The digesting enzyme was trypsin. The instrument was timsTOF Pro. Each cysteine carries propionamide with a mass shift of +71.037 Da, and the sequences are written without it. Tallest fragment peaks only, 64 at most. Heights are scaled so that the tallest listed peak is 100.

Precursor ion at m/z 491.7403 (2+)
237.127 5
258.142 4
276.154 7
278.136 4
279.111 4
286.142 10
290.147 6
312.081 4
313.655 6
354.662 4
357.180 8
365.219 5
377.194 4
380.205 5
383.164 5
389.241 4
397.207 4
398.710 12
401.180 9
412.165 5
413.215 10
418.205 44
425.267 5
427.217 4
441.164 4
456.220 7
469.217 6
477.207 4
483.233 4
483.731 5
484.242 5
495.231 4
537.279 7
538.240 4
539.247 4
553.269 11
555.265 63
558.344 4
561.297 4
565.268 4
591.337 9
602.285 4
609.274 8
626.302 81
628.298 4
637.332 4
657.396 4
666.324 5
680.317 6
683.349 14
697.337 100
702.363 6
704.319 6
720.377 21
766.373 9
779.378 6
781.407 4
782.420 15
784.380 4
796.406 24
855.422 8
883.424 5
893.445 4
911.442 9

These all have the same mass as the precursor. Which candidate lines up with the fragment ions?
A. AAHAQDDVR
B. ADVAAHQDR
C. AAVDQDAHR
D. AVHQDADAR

The peptide is ADVAAHQDR (B). The matched b and y ions number 2 for A, 14 for B, 5 for C and 2 for D.

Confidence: 99%
Ion assignments:
  290.147 y2+
  418.205 y3+
  555.265 y4+
  278.136 y4++
  626.302 y5+
  313.655 y5++
  697.337 y6+
  796.406 y7+
  398.710 y7++
  911.442 y8+
  456.220 y8++
  286.142 b3+
  357.180 b4+
  565.268 b6+
  401.180 y3-NH3+
  538.240 y4-NH3+
  609.274 y5-NH3+
  680.317 y6-NH3+
  779.378 y7-NH3+
  258.142 a3+
  537.279 a6+
  483.233 parent-NH3++